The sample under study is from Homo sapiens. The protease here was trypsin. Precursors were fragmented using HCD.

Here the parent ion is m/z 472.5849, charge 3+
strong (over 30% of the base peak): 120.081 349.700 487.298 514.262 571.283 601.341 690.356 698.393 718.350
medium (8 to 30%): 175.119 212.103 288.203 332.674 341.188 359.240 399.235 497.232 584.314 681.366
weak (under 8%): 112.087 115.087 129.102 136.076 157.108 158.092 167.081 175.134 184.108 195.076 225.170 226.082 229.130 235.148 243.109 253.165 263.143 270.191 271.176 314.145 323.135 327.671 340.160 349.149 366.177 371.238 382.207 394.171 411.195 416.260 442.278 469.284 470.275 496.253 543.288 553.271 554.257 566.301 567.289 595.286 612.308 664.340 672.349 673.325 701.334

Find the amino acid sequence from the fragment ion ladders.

The neutral mass is 1414.733 Da for the 3+ precursor at m/z 472.5849.

y series (read from the C-terminus; start 19.018, water plus a proton):
y1 175.119: +156.101 = R
y2 288.203: +113.084 = L/I
y3 359.240: +71.037 = A
y4 487.298: +128.058 = Q
y5 601.341: +114.043 = N
y6 698.393: +97.052 = P
From the end of the y ladder to the whole peptide (MH+): 717.35 = unidentified residues

Starting from a proton (1.007), the b series reads from the N-terminus:
b2 270.191: +269.184 = a gap that fits L/I + R (order open)
b3 399.235: +129.044 = E
b4 514.262: +115.027 = D
b5 571.283: +57.021 = G
b6 718.350: +147.067 = F

Partial sequence: [269.184 Da]EDGFPNQALR. I and L are not distinguished.

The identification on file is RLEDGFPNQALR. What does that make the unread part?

269.184: RL, 269.185 by calculation
Whole peptide: calculated 1414.732 Da, measured 1414.733.

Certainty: almost certain, 99%
Fragment annotation: 112.09 imm(R-NH3), 120.08 imm(F), 157.11 y1-H2O, 158.09 y1-NH3, 175.12 y1, 184.11 internal PN-CO, 212.10 internal PN, 243.11 internal NQ, 253.17 b2-NH3, 270.19 b2, 271.18 y2-NH3, 288.20 y2, 314.15 internal NQA, 340.16 internal PNQ, 341.19 y6-NH3++, 349.70 y6++, 359.24 y3, 371.24 a3, 382.21 b3-NH3, 399.24 b3, 469.28 y4-H2O, 470.28 y4-NH3, 487.30 y4, 496.25 b4-H2O, 497.23 b4-NH3, 514.26 b4, 543.29 a5, 553.27 b5-H2O, 554.26 b5-NH3, 571.28 b5, 584.31 y5-NH3, 601.34 y5, 612.31 b11-H2O++, 681.37 y6-NH3, 690.36 a6, 698.39 y6, 718.35 b6